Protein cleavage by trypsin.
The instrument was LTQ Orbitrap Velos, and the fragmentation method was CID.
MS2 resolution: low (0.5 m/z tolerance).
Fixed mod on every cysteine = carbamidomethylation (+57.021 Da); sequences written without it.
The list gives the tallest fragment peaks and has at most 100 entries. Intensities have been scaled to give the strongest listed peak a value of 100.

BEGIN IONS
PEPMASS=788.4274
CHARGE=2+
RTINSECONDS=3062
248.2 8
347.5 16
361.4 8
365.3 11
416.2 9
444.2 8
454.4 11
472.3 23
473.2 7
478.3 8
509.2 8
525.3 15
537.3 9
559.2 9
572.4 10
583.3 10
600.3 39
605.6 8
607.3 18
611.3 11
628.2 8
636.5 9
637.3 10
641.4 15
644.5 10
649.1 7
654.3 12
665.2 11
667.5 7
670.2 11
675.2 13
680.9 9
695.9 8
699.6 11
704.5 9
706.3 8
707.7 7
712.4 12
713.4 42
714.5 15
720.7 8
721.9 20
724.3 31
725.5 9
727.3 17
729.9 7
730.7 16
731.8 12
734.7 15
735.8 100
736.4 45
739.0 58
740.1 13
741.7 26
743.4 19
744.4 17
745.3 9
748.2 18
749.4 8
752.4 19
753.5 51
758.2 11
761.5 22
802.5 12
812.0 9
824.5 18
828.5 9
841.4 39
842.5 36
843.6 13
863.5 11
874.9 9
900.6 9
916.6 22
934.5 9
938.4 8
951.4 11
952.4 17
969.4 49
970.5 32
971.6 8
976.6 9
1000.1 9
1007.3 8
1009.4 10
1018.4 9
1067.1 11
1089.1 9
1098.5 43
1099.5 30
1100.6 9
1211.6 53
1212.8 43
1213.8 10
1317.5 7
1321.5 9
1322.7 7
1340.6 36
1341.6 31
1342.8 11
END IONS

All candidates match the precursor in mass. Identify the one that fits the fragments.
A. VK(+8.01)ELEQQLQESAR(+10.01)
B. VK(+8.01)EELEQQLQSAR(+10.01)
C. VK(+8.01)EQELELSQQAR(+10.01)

A.

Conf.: near certain
Assignments: 739.0: y12++, 1211.6: y10, 969.4: y8, 1098.5: y9, 713.4: y6, 841.4: y7, 600.3: y5, 1340.6: y11, 970.5: y8 13C, 1341.6: y11 13C, 1099.5: y9 13C, 472.3: y4, 607.3: b5, 714.5: y6 13C, 365.3: b3, 863.5: b7, 583.3: y5-NH3, 976.6: b8, 478.3: b4, 729.9: y12-H2O++, 473.2: y4 13C